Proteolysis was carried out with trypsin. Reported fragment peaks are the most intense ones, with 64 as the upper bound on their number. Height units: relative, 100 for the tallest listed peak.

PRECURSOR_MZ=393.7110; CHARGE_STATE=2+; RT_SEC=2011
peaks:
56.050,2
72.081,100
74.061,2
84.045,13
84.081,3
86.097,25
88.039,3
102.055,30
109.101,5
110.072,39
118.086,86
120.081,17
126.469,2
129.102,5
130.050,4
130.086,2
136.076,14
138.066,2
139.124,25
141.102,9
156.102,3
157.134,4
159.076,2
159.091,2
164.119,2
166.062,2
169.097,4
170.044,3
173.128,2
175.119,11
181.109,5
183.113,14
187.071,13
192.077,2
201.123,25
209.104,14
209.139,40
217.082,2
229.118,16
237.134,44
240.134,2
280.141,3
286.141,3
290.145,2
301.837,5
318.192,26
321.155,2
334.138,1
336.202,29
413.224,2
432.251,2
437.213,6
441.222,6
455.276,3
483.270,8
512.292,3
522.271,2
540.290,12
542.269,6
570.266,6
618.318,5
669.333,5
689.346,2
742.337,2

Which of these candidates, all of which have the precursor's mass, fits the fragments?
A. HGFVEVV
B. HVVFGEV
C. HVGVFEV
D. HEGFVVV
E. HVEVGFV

Chosen: B (HVVFGEV). b and y ion matches: 4 for A, 6 for B, 4 for C, 3 for D and 4 for E.

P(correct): 0.95
Peaks accounted for: imm(V) (72.081), y1+ (118.086), b2+ (237.134), a2+ (209.139), imm(H) (110.072), imm(E) (102.055), b3+ (336.202), b3-H2O+ (318.192), imm(F) (120.081), y2-H2O+ (229.118), imm(E-H2O) (84.045), int GE (187.071), b5+ (540.290), b4+ (483.270), b6+ (669.333), a4+ (455.276), y3-H2O+ (286.141), int GE-CO (159.076), int FGE (334.138)